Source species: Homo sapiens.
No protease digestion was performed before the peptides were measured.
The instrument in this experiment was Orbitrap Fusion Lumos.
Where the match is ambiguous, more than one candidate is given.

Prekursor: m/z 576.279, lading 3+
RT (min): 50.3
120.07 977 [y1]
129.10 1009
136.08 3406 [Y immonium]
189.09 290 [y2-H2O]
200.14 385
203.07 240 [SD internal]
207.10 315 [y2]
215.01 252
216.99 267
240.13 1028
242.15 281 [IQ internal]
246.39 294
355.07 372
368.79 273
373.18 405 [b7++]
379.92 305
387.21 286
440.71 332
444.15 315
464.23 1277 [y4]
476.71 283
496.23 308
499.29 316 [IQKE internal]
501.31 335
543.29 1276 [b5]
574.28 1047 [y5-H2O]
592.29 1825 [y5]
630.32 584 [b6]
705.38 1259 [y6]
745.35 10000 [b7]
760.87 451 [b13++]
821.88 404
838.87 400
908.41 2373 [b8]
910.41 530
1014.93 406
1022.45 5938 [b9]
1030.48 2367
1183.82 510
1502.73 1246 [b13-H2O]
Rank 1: DGRTLSDYNIQKEST
Posterior probability: 99%
Monoisotopic mass: 1725.8170 Da
Matched intensity: 76%
Backbone bonds with an ion: 9 of 14
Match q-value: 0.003
Measured neutral mass: 1725.815 Da
Order not fixed by the main ion series: D1-L5, K12-E13